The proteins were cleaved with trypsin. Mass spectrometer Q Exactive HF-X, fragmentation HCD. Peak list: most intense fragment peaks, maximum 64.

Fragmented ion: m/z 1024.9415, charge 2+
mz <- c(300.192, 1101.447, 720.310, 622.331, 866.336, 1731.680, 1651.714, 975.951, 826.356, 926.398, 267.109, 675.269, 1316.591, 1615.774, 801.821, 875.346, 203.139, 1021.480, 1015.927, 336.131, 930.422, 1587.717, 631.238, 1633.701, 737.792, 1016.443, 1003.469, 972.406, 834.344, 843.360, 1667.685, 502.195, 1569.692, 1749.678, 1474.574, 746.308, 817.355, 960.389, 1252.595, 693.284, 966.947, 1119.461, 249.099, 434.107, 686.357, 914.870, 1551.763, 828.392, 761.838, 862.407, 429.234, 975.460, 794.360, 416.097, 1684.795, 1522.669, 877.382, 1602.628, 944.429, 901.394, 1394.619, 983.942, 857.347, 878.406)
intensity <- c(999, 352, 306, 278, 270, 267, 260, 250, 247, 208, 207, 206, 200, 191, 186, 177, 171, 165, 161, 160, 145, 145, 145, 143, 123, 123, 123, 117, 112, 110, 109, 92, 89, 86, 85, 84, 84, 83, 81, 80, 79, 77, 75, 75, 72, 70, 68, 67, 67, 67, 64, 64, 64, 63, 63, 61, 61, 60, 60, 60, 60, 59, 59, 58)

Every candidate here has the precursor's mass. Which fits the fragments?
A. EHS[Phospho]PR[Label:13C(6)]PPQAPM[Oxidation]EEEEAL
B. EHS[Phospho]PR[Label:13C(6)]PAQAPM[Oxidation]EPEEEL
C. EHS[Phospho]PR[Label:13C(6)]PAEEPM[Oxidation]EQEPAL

C. Matched b and y ion counts: 6 for A, 4 for B and 11 for C.

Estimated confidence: confident
Annotation: y(2) 203.139; b(2)-H2O 249.099; b(2) 267.109; y(3) 300.192; b(3)-H3PO4 336.131; b(3)-H2O 416.097; y(4) 429.234; b(3) 434.107; internal PM[Oxidation]EQ 502.195; internal PM[Oxidation]EQE 631.238; b(5)-H2O 675.269; internal PR[Label:13C(6)]PAEE 686.357; b(5) 693.284; b(12)-H2O(2+) 737.792; b(13)-H3PO4(2+) 761.838; b(13)-H2O(2+) 801.821; b(14)-H3PO4(2+) 826.356; b(7)-H2O 843.360; b(14)-H2O(2+) 866.336; b(14)(2+) 875.346; b(15)-H2O(2+) 914.870; y(8) 930.422; b(8)-H2O 972.406; parent-H3PO4(2+) 975.951; parent-H2O(2+) 1015.927; parent-NH3(2+) 1016.443; b(9)-H3PO4 1021.480; b(9)-H2O 1101.447; b(9) 1119.461; b(12)-H3PO4 1394.619; b(12)-H2O 1474.574; b(13)-H3PO4 1522.669; b(13)-H2O 1602.628; y(14) 1615.774; b(14)-H3PO4 1651.714; y(15)-H3PO4 1684.795; b(14)-H2O 1731.680; b(14) 1749.678